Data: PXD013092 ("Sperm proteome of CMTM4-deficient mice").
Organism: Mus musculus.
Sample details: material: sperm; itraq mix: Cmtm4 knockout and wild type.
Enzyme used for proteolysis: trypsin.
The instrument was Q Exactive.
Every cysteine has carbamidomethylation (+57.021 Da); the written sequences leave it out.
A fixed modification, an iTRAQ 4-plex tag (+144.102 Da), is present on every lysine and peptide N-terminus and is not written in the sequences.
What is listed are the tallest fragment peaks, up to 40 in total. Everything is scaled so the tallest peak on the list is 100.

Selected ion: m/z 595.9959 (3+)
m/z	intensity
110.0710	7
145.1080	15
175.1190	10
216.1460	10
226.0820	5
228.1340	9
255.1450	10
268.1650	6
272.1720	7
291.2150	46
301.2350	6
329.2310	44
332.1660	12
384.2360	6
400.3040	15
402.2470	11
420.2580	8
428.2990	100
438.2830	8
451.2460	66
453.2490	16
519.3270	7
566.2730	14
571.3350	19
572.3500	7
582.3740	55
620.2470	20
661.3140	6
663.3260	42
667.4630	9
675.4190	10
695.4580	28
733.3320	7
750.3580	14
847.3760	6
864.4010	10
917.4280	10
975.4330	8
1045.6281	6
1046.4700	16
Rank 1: AIVPGIVQNSPDCK
Probability correct: 99%
Modified residues: only the fixed ones | Calculated mass: 1784.9698 Da | Precursor error: -2.2 ppm | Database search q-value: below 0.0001 | Protein match: L-lactate dehydrogenase C chain (Ldhc, P00342) | Position in protein: 119-132 | Organism: Mus musculus | Order not fixed by the main ion series: P4-G5, V7-Q8
Assigned peaks:
- 145.1080: intact tag
- 216.1460: b1
- 228.1340: int. VQ
- 268.1650: int. PGI
- 291.2150: y1
- 301.2350: a2
- 329.2310: b2
- 332.1660: y4++
- 400.3040: a3
- 428.2990: b3
- 451.2460: y2
- 566.2730: y3
- 582.3740: b5
- 663.3260: y4
- 667.4630: a6
- 695.4580: b6
- 733.3320: y5-NH3
- 750.3580: y5
- 847.3760: y6-NH3
- 864.4010: y6
- 975.4330: y7-NH3